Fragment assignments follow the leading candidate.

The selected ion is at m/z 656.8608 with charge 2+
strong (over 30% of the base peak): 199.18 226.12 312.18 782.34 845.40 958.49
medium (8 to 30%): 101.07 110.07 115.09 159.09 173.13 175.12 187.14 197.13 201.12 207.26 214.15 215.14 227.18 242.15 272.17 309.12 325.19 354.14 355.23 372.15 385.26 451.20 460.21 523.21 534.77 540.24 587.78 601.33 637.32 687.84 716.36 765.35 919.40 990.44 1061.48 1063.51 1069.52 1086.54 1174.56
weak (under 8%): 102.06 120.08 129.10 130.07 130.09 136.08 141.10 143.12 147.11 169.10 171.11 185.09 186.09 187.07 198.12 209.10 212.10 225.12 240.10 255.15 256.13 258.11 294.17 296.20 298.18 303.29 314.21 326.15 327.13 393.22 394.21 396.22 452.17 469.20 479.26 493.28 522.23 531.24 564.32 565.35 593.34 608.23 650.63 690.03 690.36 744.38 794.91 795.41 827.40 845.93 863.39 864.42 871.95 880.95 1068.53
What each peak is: 101.07 Imm-Q, 102.06 Imm-E, 175.12 y1, 199.18 a2, 227.18 b2, 255.15 y2-NH3, 272.17 y2, 355.23 b3, 385.26 y3, 534.77 y9-H2O++, 601.33 y5, 716.36 y6, 845.40 y7, 958.49 y8, 1068.53 y9-H2O, 1069.52 y9-NH3, 1086.54 y9
Candidate peptides: {"ILQIEDSEIPR": 0.99}
Modified residues: none
Calculated mass: 1311.7034 Da
Matched intensity: 31%
Bond coverage: 8 of 10
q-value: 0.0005
Protein match: Kinesin-like protein KIF20B (Kif20b, Q80WE4)
Residues: 358-368
Taxon: Mus musculus
Observed mass: 1311.707 Da

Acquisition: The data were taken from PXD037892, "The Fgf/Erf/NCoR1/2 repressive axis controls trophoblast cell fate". Sample species: Mus musculus. Sample conditions: strain: TSGFP trophoblast stem cell line; material: trophoblast stem cells; genotype: Tbl1x-3xFlag overexpression; treatment: PD0325901; dose: 3 µM; extract: anti-FLAG co-immunoprecipitation of nuclear extract, on-bead digest; method: Q Exactive HF. The sample was digested using trypsin. Fragment ions were generated by HCD.